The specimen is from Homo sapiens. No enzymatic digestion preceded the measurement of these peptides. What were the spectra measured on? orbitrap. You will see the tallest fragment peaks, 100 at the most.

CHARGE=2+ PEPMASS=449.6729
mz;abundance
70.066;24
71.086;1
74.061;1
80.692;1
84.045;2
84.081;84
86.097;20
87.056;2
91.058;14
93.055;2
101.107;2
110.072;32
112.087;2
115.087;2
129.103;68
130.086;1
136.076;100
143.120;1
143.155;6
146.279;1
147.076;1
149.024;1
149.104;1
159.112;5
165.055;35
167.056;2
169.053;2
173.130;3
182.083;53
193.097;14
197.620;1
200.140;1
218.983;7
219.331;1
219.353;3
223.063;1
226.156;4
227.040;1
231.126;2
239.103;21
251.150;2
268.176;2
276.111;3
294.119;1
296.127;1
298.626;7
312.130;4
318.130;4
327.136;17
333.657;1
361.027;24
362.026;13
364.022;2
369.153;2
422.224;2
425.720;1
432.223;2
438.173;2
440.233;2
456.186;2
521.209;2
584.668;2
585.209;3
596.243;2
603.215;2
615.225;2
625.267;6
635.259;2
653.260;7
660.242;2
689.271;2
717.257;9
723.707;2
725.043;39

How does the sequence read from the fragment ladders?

Precursor (2+) at m/z 449.6729: neutral mass 897.331 Da.

y series (read from the C-terminus; start 19.018, water plus a proton):
y1 182.083: +163.065 = Y
y2 239.103: +57.020 = G
y3 296.127: +57.024 = G
What remains between the final y ion and the whole peptide (MH+)? 602.21 = residues left unassigned

Start at 1.007 (a proton) and follow the b series from the N-terminus:
b 312.130: +311.123 = residues left unassigned
b 369.153: +57.023 = G
b 456.186: +87.033 = S
b 603.215: +147.029 = M(+15.99)
b 660.242: +57.027 = G
b 717.257: +57.015 = G
MH+ less water exceeds the last b ion by 163.07, corresponding to Y

The steps fix [gap 311.123]GSM[Oxidation]GGY, where a mass stands for residues that they leave open.

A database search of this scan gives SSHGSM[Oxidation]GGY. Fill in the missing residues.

SSH weighs 311.123, for the gap of 311.123.
Whole peptide: calculated 897.329 Da, measured 897.331.

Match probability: 0.99
Ion assignments: 136.076 is imm. Y, 182.083 is y1, 110.072 is imm. H, 239.103 is y2, 717.257 is b8, 312.130 is b3, 585.209 is b6-H2O, 596.243 is b7-CH4SO, 689.271 is a8, 456.186 is b5, 660.242 is b7, 603.215 is b6, 369.153 is b4, 438.173 is b5-H2O, 296.127 is y3, 294.119 is b3-H2O, 147.076 is a2